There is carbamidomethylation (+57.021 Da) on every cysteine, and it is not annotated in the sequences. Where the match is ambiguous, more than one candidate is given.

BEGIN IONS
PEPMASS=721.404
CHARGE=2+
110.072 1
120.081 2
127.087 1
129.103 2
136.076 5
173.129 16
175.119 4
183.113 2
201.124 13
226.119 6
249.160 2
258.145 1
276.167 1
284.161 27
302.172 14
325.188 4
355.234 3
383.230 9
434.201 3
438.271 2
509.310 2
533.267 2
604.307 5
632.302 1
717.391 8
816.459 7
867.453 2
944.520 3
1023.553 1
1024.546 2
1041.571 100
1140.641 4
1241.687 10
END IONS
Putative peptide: TVTVPQVLAVGSDR
Reliability: very strong, 99%
PTMs: none | Chemical formula: C62H108N18O21 | Theoretical neutral mass: 1440.7936 Da | Bonds covered: 10 of 13 | Neutral mass: 1440.793 Da
Ions assigned:
173.129  a2
175.119  y1
183.113  b2-H2O
201.124  b2
226.119  internal PQ
284.161  b3-H2O
302.172  b3
325.188  internal VPQ
383.230  b4-H2O
434.201  y4
438.271  internal PQVL
509.310  internal PQVLA
533.267  y5
604.307  y6
717.391  y7
816.459  y8
944.520  y9
1023.553  y10-H2O
1024.546  y10-NH3
1041.571  y10
1140.641  y11
1241.687  y12

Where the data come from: The sample analysed here came from Enterobacter cloacae. Experimental condition: strain: ATCC 23355; material: cell lysate; extract: streptavidin enrichment of click-labelled proteins. Digestion: trypsin. The data come from Q Exactive Plus. Multiply charged fragments may be listed at their singly charged m/z, since the data were charge-deconvoluted.